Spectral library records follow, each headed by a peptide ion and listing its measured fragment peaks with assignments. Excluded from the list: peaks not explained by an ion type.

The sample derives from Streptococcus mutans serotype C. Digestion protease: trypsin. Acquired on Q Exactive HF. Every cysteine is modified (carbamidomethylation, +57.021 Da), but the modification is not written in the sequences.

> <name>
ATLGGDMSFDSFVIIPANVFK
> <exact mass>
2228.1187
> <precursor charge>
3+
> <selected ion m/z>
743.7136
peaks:
1310.583 (0.04)(b13-H2O) 1082.457 (0.06)(b11) 1064.431 (0.12)(b11-H2O) 1000.612 (0.13)(y9) 995.420 (0.05)(b10) 901.551 (0.34)(y8)
788.465 (0.32)(y7) 675.382 (1.00)(y6) 578.329 (0.05)(y5) 529.277 (0.05)(PANVF internal) 507.296 (0.05)(y4) 382.209 (0.25)(b5-H2O)
338.193 (0.06)(y6^2+) 294.182 (0.10)(y2) 283.140 (0.25)(PAN internal) 213.160 (0.05)(VI internal) 186.088 (0.04)(AN internal) 173.092 (0.05)(b2)
171.113 (0.03)(LG internal) 169.097 (0.05)(PA internal)
$$$$
Probability: 0.99

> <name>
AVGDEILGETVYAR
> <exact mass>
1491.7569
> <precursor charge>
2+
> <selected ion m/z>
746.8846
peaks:
1322.658 (0.36)(y12) 1304.643 (0.02)(y12-H2O) 1150.613 (0.15)(y10) 1021.567 (0.34)(y9) 908.483 (0.98)(y8) 891.468 (0.02)(y8-H2O isotope)
890.471 (0.02)(y8-H2O) 795.398 (1.00)(y7) 738.381 (0.12)(y6) 609.334 (0.18)(y5) 585.288 (0.06)(b6) 567.281 (0.04)(b6-H2O)
557.293 (0.07)(a6) 508.288 (0.05)(y4) 472.203 (0.08)(b5) 454.193 (0.05)(b5-H2O) 444.209 (0.02)(a5) 415.182 (0.07)(GDEI internal)
409.220 (0.09)(y3) 401.165 (0.02)(VGDE internal) 392.192 (0.05)(y3-NH3) 387.187 (0.04)(GETV internal) 358.161 (0.04)(DEI internal) 343.162 (0.08)(b4)
325.151 (0.01)(b4-H2O) 302.098 (0.19)(GDE internal) 300.157 (0.02)(LGE internal) 288.117 (0.02)(GET internal) 272.124 (0.04)(VGD internal) 246.155 (0.04)(y2)
245.076 (0.04)(DE internal) 243.133 (0.07)(EI internal) 228.134 (0.06)(b3) 215.139 (0.04)(EI-CO internal) 201.122 (0.02)(TV internal) 175.119 (0.12)(y1)
173.055 (0.11)(GD internal) 171.113 (0.21)(b2) 158.092 (0.01)(y1-NH3) 145.061 (0.02)(GD-CO internal) 143.118 (0.39)(a2) 136.075 (0.13)(Y immonium)
112.087 (0.01)(R-NH3 immonium)
$$$$
Probability: 0.99

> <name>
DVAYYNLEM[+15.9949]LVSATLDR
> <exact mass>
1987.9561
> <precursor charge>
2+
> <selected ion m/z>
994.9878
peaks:
1540.740 (0.40)(y13) 1377.688 (0.54)(y12) 1313.697 (0.41)(y12-CH4SO) 1150.573 (0.44)(y10) 1086.574 (0.58)(y10-CH4SO) 1021.520 (0.19)(y9)
874.495 (0.15)(y8) 761.410 (0.25)(y7) 662.348 (0.87)(y6) 575.315 (0.19)(y5) 504.278 (0.21)(y4) 286.141 (1.00)(b3)
215.103 (0.91)(b2) 187.107 (0.42)(a2) 175.119 (0.23)(y1)
$$$$
Probability: 0.99